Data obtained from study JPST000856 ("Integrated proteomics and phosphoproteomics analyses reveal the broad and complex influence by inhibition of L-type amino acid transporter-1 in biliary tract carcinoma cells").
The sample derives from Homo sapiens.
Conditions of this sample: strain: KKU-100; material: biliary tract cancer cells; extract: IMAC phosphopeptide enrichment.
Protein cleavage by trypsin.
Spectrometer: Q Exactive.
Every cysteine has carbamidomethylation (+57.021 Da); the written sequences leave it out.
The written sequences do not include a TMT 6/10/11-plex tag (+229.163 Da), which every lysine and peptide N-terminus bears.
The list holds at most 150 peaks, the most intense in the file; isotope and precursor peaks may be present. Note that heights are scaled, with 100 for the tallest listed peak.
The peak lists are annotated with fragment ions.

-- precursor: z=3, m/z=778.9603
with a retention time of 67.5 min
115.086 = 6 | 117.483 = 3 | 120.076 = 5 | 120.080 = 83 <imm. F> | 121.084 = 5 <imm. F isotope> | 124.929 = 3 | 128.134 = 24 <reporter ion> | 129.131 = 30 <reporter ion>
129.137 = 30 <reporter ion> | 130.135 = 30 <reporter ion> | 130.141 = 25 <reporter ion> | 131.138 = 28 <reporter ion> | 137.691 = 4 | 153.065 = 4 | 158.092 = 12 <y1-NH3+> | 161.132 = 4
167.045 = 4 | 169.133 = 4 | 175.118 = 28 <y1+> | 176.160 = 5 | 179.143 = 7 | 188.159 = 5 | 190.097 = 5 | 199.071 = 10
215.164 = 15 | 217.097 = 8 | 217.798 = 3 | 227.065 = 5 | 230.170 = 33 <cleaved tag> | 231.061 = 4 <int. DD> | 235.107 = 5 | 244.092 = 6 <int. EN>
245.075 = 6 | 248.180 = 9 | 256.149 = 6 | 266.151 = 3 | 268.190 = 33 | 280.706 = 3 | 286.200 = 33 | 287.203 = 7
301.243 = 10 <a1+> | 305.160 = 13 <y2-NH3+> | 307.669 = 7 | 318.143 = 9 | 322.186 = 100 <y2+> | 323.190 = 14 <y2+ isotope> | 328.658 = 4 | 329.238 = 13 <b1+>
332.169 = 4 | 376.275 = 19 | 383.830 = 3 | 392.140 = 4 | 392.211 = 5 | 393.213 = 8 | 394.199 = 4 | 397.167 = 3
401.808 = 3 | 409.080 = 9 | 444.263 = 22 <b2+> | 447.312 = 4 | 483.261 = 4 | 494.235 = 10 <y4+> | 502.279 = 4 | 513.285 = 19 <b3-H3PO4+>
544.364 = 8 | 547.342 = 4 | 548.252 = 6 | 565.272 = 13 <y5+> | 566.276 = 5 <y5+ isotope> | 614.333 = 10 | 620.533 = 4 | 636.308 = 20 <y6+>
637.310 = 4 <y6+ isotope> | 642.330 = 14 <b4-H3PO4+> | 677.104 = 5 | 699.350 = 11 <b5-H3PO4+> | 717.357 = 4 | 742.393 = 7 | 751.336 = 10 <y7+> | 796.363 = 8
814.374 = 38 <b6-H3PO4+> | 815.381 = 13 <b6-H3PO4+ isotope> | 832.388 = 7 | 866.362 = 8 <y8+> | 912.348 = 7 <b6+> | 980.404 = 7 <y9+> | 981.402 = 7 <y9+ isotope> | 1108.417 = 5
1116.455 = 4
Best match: VDS(ph)EGDFS(ph)ENDDAAGDFR, 99%
Molecular formula: C87[13C]4H134N23[15N]O44P2; Calculated mass: 2333.8566 Da; Error: +1.1 ppm; Cleavages seen: 11 of 17; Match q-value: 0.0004; Source protein: A-kinase anchor protein 8 (AKAP8, O43823); Protein's organism: Homo sapiens; Precursor neutral mass: 2333.859 Da